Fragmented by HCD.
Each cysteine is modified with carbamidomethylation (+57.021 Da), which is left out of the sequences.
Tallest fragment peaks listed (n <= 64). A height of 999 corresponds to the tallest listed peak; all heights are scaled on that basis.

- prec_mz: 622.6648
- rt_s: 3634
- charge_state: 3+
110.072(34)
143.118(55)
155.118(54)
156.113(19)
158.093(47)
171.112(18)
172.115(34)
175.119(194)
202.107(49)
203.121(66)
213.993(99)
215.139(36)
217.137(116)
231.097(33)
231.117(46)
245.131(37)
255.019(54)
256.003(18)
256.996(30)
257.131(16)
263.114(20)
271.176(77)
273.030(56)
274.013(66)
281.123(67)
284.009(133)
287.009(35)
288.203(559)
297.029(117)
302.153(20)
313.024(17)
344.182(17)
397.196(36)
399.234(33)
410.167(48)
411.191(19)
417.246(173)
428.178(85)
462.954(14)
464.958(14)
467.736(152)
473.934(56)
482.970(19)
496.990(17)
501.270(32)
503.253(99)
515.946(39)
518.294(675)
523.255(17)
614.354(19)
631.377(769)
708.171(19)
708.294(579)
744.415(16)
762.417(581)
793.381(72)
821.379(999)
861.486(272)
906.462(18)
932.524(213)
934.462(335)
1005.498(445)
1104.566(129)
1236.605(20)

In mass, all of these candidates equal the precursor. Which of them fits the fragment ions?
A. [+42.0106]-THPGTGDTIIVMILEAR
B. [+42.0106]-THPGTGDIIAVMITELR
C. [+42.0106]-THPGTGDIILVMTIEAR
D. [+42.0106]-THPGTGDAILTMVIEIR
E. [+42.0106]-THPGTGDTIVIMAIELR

B, i.e. [+42.0106]-THPGTGDIIAVMITELR.

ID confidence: 0.99
Explained peaks: 175.119 is y1, 288.203 is y2, 417.246 is y3, 518.294 is y4, 631.377 is y5, 762.417 is y6, 861.486 is y7, 932.524 is y8, 281.123 is b2, 708.294 is b7, 821.379 is b8, 411.191 is b8^2, 934.462 is b9, 467.736 is b9^2, 1005.498 is b10, 503.253 is b10^2, 1104.566 is b11, 158.093 is y1-17, 271.176 is y2-17, 399.234 is y3-18, 501.270 is y4-17, 614.354 is y5-17, 263.114 is b2-18, 793.381 is a8, 906.462 is a9, 143.118 is internal-AV-28, 171.112 is internal-AV, 203.121 is internal-VM-28, 215.139 is internal-IT, 217.137 is internal-MI-28, 231.097 is internal-TE, 231.117 is internal-VM, 245.131 is internal-MI, 302.153 is internal-AVM, 344.182 is internal-ITE, 428.178 is internal-PGTGD, 110.072 is Imm-H